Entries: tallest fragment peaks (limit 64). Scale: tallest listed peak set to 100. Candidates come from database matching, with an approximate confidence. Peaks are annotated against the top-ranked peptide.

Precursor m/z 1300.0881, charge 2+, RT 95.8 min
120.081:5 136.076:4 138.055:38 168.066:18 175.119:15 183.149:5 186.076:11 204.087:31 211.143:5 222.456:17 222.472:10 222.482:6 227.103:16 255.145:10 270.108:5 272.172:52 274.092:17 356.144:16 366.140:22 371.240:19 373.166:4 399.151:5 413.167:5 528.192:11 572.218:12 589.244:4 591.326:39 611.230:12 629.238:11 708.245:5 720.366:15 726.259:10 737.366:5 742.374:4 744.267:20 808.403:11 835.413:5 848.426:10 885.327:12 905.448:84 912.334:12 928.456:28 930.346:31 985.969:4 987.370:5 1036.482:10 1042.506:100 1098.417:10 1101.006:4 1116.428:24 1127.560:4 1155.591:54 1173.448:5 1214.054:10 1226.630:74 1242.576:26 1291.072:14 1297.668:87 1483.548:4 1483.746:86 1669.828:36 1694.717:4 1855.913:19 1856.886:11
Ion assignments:
1042.506 y9
1297.668 y12
1483.746 y13
905.448 y8
1226.630 y11
1155.591 y10
272.172 y2
591.326 y5
1669.828 y14
930.346 b8
928.456 y15++
1242.576 y21++
1116.428 b9
744.267 b7
371.240 y3
1855.913 y15
356.144 internal PEE
227.103 internal PE
175.119 y1
720.366 y6
1291.072 prec-H2O++
572.218 internal PEETD
912.334 b8-H2O
611.230 b6-H2O
528.192 b5
629.238 b6
255.145 y2-NH3
1214.054 y20++
1098.417 b9-H2O
726.259 b7-H2O
848.426 y7
1036.482 y17++
399.151 b4
413.167 internal GPEE
835.413 y14++
270.108 b3
373.166 internal WW
742.374 y13++
136.076 immonium Y
1694.717 b14
985.969 y16++
589.244 internal TDWW
1101.006 y18++
Proposed sequence: DGPEETDWWWAALHGQEGYVPR
Confidence: 99%
Molecular formula: C119H159N31O36 | Error: +2.0 ppm | Matched intensity: 81% | Organism: Homo sapiens | Observed mass: 2598.162 Da | Stretches of unproven order: G18-Y19

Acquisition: Derived from Homo sapiens. The sample: material: kidney tissue; method: LC-MS/MS, Q Exactive HF. Enzyme used for proteolysis: trypsin. Fragmentation method: HCD.